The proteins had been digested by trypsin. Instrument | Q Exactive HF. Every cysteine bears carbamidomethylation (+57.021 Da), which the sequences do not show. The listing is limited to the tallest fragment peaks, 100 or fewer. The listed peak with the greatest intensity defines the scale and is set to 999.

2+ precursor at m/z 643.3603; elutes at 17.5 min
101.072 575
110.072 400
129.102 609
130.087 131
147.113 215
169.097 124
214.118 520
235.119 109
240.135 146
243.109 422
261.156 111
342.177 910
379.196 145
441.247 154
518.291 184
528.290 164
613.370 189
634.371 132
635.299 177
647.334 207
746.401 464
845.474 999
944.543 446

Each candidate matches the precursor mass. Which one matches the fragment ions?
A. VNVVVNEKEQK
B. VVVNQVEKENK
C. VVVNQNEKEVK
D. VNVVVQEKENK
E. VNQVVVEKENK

E (VNQVVVEKENK).

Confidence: 0.99
Ions assigned: 101.072 imm. Q | 129.102 y1-H2O | 130.087 y1-NH3 | 147.113 y1 | 214.118 b2 | 243.109 int(NQ) | 261.156 y2 | 342.177 b3 | 441.247 b4 | 518.291 y4 | 528.290 y9-NH3²⁺ | 647.334 y5 | 746.401 y6 | 845.474 y7 | 944.543 y8